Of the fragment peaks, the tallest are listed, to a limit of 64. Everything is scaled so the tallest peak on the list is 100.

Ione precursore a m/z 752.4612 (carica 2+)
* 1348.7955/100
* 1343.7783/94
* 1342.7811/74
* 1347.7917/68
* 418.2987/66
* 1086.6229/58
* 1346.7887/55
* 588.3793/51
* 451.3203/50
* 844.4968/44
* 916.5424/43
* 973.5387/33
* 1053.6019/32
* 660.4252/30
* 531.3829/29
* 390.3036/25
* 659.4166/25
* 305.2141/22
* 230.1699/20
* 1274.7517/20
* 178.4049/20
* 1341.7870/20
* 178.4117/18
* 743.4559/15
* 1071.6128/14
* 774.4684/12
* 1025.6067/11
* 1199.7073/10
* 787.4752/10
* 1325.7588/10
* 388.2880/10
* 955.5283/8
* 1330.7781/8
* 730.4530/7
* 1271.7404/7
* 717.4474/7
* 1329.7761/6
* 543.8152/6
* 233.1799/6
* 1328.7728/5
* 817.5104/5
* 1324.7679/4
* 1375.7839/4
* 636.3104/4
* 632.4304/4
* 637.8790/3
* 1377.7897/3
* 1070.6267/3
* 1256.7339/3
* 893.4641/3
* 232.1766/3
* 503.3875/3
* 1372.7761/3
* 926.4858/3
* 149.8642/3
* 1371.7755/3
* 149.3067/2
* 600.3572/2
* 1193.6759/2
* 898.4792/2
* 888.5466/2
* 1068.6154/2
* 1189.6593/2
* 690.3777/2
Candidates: {"[TMTpro]-IIEGGAAHK[TMTpro]": 0.99}
PTMs: a TMTpro tag on the N-terminus and a TMTpro tag on K9; Chemical formula: C55[13C]14H116N14[15N]4O18; Theoretical neutral mass: 1502.9066 Da; Precursor error: +0.8 ppm; Backbone bonds with an ion: 8 of 8; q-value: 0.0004; Neutral mass: 1502.908 Da; Order not shown by the fragments: none
Ion assignments: 451.3203 is y1 | 588.3793 is y2 | 659.4166 is y3 | 730.4530 is y4 | 787.4752 is y5 | 844.4968 is y6 | 973.5387 is y7 | 1086.6229 is y8 | 543.8152 is y8++ | 418.2987 is b1 | 531.3829 is b2 | 660.4252 is b3 | 717.4474 is b4 | 774.4684 is b5 | 916.5424 is b7 | 1053.6019 is b8 | 955.5283 is y7-H2O | 1068.6154 is y8-H2O | 390.3036 is a1 | 503.3875 is a2 | 632.4304 is a3 | 888.5466 is a7 | 1025.6067 is a8 | 743.4559 is parent-H2O++ | 305.2141 is intact tag

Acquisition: Sample source (organism): Homo sapiens. Experimental condition: strain: HCT116; material: cell lysate; extract: soluble fraction after 48-58 °C heat gradient; multiplexed treatments: water control, O-acetyl-ADP-ribose, ADP-ribose, nicotinamide, NAD, AMP (1 mM each). The protease here was trypsin. Spectra were acquired by HCD fragmentation; the instrument was Orbitrap Fusion Lumos.